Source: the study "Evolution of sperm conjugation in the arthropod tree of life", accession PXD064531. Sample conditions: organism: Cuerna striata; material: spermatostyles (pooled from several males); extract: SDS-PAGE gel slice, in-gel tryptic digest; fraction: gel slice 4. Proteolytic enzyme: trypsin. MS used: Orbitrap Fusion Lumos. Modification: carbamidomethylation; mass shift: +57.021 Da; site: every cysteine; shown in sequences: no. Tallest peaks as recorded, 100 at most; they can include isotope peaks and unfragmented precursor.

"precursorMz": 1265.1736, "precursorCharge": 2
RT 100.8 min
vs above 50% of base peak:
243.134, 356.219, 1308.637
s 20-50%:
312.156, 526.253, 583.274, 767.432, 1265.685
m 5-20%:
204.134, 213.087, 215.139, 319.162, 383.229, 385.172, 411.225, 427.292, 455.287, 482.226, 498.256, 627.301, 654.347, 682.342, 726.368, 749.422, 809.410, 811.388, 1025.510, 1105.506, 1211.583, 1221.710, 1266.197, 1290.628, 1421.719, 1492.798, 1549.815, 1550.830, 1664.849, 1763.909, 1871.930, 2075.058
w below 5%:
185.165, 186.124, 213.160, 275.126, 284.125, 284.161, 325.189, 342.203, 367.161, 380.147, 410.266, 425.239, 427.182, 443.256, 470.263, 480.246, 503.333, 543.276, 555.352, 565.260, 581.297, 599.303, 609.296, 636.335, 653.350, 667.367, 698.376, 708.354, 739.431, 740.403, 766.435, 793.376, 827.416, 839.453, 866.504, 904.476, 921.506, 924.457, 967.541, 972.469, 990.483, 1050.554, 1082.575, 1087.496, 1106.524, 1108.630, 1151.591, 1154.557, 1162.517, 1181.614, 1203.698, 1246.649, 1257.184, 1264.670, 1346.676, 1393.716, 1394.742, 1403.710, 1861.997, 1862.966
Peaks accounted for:
204.134: y2 +GK
319.162: y3 +D
482.226: y4 +Y
583.274: y5 +T
682.342: y6 +V
811.388: y7 +E
1025.510: y9 +TI
1154.557: y10 +E
1211.583: y11 +G
1308.637: y12 +P
1421.719: y13 +L
1549.815: y14 +K
1664.849: y15 +D
1763.909: y16 +V
1862.966: y17 +V
2075.058: y19 +PD
243.134: b2 +LE
356.219: b3 +L
455.287: b4 +V
667.367: b6 +PD
766.435: b7 +V
1108.630: b10 +VDK
1221.710: b11 +L
186.124: y2-H2O
565.260: y5-H2O
793.376: y7-H2O
1290.628: y12-H2O
1403.710: y13-H2O
1203.698: b11-H2O
215.139: a2
427.292: a4
185.165: int(LV-CO)
213.087: int(PD)
213.160: int(LV)
284.125: int(PGE)
312.156: int(VPD)
342.203: int(ELV)
380.147: int(TYD)
385.172: int(PGET)
411.225: int(VPDV)
425.239: int(LVPD)
498.256: int(PGETI)
526.253: int(PDVVD)
627.301: int(PGETIE)
654.347: int(PDVVDK)
1550.830: y14 isotope
Suggested sequence: LELVPDVVDKLPGETIEVTYDGK (99%)
Modified residues: none; Elemental formula: C114H185N25O39; Calculated mass: 2528.3262 Da; Mass error: +2.6 ppm; Share of listed intensity explained: 71%; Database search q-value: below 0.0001; Precursor neutral mass: 2528.333 Da